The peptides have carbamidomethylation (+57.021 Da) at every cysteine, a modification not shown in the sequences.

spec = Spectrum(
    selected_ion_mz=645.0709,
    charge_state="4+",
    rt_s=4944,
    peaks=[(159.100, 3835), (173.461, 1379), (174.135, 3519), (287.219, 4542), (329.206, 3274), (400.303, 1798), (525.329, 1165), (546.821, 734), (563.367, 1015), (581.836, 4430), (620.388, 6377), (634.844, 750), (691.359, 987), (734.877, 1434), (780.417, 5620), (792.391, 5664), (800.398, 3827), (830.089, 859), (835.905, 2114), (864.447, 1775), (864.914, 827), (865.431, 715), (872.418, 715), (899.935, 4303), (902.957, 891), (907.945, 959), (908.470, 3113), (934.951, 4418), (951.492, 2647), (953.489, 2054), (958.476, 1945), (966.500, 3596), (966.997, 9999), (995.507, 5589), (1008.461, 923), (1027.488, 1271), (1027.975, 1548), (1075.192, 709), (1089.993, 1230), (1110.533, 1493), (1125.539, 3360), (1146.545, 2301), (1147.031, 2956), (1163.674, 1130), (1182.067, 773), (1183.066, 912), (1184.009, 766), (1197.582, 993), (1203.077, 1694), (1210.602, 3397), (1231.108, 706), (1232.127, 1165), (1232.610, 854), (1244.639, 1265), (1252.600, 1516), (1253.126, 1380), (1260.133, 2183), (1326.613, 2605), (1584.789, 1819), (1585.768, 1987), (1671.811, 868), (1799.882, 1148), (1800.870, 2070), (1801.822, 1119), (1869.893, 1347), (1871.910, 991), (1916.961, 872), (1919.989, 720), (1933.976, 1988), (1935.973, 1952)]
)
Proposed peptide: RLLYGCAGSDSECSAVGRPVPLGR
ID confidence: 0.99
Modified residues: only the fixed ones | Mass error: -1.7 ppm | Bond coverage: 15 of 23 | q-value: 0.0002 | Taxon: Mus musculus | Neutral mass: 2576.254 Da
Fragment ions:
mz,ion
159.100,z1
174.135,c1
287.219,c2
329.206,z3
400.303,c3
525.329,z5
546.821,z11^2
563.367,c4
620.388,c5
691.359,z13^2
734.877,z14^2
780.417,c6
792.391,z15^2
835.905,z16^2
899.935,z18^2
908.470,c8
995.507,c9
1008.461,z20^2
1027.488,c19^2
1089.993,z21^2
1110.533,c10
1125.539,c21^2
1146.545,z22^2
1203.077,z23^2
1210.602,c23^2
1326.613,c12
1584.789,z15+H
1671.811,z16+H
1799.882,z18+H
1800.870,z18+H isotope

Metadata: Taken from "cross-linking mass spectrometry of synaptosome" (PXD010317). organism=Mus musculus. Recorded for this sample: run type: fraction series; strain: C57BL/6; material: hippocampus; extract: synaptosome fraction; treatment: DSSO cross-linking; fraction: SCX fraction 19. Digestion: trypsin. The mass spectrometer used was LTQ Orbitrap Elite, with ETD as the fragmentation method.